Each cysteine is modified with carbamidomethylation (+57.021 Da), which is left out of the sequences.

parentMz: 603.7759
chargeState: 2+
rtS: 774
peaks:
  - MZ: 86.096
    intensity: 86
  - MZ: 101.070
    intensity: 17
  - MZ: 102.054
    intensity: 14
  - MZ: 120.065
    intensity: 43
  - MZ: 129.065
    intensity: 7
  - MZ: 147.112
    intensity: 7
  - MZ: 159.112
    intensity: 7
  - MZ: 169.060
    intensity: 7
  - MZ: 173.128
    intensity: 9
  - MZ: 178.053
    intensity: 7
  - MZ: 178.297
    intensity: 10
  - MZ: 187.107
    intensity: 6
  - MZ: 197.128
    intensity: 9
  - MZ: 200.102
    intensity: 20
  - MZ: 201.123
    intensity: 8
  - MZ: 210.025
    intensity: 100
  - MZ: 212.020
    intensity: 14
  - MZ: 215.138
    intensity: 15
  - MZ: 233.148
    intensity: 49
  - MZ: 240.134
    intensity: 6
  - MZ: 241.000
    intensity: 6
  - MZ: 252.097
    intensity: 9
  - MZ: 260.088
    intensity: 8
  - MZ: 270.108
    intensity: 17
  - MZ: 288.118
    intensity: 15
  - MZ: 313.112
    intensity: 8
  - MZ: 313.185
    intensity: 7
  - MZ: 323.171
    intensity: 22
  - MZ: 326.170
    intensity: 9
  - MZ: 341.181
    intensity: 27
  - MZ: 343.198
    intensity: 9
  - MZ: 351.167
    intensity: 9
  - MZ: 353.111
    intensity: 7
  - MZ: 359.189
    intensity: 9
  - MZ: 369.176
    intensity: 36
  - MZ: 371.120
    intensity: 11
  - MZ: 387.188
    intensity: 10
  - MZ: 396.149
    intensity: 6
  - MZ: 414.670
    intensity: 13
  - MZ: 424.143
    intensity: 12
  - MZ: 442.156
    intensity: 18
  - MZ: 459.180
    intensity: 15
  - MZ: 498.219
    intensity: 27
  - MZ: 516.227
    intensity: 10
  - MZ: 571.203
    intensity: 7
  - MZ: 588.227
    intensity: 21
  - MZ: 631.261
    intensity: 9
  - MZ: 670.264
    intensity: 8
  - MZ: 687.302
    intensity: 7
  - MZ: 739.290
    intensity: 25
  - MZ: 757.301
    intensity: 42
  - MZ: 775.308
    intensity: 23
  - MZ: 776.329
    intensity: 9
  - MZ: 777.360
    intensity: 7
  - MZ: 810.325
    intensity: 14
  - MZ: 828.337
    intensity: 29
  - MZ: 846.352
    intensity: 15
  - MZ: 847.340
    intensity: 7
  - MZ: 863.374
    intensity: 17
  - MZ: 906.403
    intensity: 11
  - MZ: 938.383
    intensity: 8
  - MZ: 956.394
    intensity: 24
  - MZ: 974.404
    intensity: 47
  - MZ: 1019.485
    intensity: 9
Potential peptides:
* EGTVEDGSAQIT [firm, 99%]
Calculated mass: 1205.5412 Da; Mass error: -3.3 ppm; Explained intensity: 56%; Bond coverage: 8 of 11; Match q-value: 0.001; Taxon: Methanococcus maripaludis; Precursor neutral mass: 1205.537 Da
Peaks accounted for: 86.10 Imm-L/I; 101.07 Imm-Q; 102.05 a1; 120.07 y1; 169.06 b2-H2O; 173.13 int TV-CO; 200.10 int AQ; 201.12 int TV; 215.14 y2-H2O; 233.15 y2; 260.09 int DGS; 270.11 b3-H2O; 288.12 b3; 313.19 int AQI; 343.20 y3-H2O; 359.19 a4; 369.18 b4-H2O; 387.19 b4; 498.22 b5-H2O; 516.23 b5; 631.26 b6; 670.26 b7-H2O; 757.30 b8-H2O; 775.31 b8; 828.34 b9-H2O; 846.35 b9; 956.39 b10-H2O; 974.40 b10

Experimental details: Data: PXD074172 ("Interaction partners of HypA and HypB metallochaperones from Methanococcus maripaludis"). Organism of origin: Methanococcus maripaludis. Sample conditions: material: Strep-Tactin affinity-purified protein complexes. Peptides were produced with trypsin as the protease. The instrument in this experiment was Orbitrap Fusion Lumos.